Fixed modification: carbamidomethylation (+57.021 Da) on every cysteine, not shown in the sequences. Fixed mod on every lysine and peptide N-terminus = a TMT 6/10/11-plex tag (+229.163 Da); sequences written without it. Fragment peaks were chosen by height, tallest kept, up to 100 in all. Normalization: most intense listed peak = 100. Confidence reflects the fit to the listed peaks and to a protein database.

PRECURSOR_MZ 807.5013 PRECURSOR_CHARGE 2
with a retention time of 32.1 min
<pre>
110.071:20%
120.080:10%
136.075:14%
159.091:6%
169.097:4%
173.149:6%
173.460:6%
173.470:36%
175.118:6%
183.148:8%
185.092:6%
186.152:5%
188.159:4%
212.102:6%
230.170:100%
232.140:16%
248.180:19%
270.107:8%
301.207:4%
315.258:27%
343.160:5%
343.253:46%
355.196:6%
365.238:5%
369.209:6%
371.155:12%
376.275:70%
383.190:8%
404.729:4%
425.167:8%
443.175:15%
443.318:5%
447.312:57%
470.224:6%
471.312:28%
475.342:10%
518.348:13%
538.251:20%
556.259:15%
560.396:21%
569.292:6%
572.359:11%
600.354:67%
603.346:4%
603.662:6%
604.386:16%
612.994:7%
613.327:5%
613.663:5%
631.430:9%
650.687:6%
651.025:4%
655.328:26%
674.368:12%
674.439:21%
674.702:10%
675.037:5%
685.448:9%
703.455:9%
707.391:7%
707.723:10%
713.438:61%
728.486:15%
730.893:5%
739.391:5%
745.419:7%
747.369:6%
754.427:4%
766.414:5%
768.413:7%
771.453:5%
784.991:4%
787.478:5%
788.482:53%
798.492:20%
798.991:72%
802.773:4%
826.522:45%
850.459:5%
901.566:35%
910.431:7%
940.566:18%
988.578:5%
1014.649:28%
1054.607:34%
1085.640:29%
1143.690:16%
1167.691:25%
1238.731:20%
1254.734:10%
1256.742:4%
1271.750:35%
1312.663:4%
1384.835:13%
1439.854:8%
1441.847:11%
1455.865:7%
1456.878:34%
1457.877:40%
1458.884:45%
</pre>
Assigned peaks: tag ion at 230.170, parent-NH3++ at 798.991, y1 at 376.275, b3 at 600.354, b4 at 713.438, y2 at 447.312, y5 at 788.482, b1 at 343.253, b5 at 826.522, y9 at 1271.750, y6 at 901.566, b7 at 1054.607, y7 at 1014.649, b2 at 471.312, a1 at 315.258, b8 at 1167.691, y3 at 560.396, y4 at 674.439, parent-H2O++ at 798.492, b9 at 1238.731, b6 at 940.566, y8 at 1143.690, y9-NH3 at 1254.734, a4 at 685.448, y5-NH3 at 771.453, a2 at 443.318
Ranking:
1. IQELINNIAK, very high
PTMs: only the fixed ones
Molecular formula: C67[13C]8H130N16[15N]2O20
Error: -2.3 ppm
Share of listed intensity explained: 55%
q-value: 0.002
Source protein: ATP synthase subunit beta (CTHT_0006240, G0RYC9)
Location: 209-218
Precursor neutral mass: 1612.988 Da
Cleavage: one end was not made by the enzyme
Stretches of unproven order: none

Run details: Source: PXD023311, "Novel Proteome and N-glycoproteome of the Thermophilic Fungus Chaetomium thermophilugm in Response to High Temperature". In terms of species, the sample is from Thermochaetoides thermophila. Sample conditions: strain: CGMCC 3.17990; material: mycelium; medium: CCM medium; time: 3 days growth; temperature: 30, 50 and 55 °C mixed in one TMT set; fraction: 5. Proteins were proteolysed with trypsin. Precursors were fragmented using HCD; instrument: Q Exactive Plus.